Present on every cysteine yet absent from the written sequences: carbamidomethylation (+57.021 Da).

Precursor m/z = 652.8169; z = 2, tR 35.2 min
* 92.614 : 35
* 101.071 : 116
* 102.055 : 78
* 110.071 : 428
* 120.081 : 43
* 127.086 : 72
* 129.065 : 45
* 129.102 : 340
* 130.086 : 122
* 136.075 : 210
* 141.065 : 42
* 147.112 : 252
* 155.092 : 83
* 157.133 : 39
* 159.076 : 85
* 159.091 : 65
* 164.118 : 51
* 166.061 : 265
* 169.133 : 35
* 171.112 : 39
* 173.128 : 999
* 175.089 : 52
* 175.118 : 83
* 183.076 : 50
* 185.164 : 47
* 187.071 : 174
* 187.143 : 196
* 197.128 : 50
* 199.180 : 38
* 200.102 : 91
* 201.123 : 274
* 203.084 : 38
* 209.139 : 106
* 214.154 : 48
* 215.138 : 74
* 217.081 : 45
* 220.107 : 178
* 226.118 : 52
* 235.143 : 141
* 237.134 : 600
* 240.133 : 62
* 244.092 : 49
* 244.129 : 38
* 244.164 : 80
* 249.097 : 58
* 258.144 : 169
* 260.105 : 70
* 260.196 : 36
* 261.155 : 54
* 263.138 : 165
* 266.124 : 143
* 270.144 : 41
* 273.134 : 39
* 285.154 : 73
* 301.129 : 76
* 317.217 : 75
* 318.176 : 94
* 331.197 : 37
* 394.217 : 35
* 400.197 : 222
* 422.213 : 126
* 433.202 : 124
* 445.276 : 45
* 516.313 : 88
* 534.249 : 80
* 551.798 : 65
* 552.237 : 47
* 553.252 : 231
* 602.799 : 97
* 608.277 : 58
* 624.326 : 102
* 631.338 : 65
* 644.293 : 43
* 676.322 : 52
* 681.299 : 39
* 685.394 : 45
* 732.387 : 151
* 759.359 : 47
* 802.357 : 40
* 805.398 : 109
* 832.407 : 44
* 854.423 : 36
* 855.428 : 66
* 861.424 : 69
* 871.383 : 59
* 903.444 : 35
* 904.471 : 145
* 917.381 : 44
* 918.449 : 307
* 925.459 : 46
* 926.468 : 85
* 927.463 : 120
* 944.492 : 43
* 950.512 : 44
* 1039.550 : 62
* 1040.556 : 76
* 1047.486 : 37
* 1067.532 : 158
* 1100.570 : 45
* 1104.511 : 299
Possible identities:
* SLGEGETDAQGLK, 0.99
Mods: none
Chemical formula: C53H89N15O23
Theoretical neutral mass: 1303.6256 Da
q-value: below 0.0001
From protein: Microtubule actin crosslinking factor 1 (MACF1, A0A671X8B3)
Residues: 3192-3204
Protein's organism: Sparus aurata
Peak annotations:
101.071  imm. Q
102.055  imm. E
129.102  y(1)-H2O
130.086  y(1)-NH3
147.112  y(1)
173.128  a(2)
201.123  b(2)
240.133  b(3)-H2O
244.092  int GEG
258.144  b(3)
260.196  y(2)
317.217  y(3)
422.213  y(8)-H2O++
445.276  y(4)
516.313  y(5)
631.338  y(6)
732.387  y(7)
861.424  y(8)
918.449  y(9)
1047.486  y(10)
1104.511  y(11)

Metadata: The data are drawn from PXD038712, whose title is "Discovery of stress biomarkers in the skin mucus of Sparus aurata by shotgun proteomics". The analysed material came from Sparus aurata. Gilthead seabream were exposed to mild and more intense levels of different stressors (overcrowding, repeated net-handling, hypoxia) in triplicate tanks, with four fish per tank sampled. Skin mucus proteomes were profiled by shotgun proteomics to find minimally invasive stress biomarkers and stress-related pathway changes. Sample conditions: material: skin mucus; treatment: hypoxia. Enzyme used for proteolysis: trypsin. These spectra were measured on Q Exactive.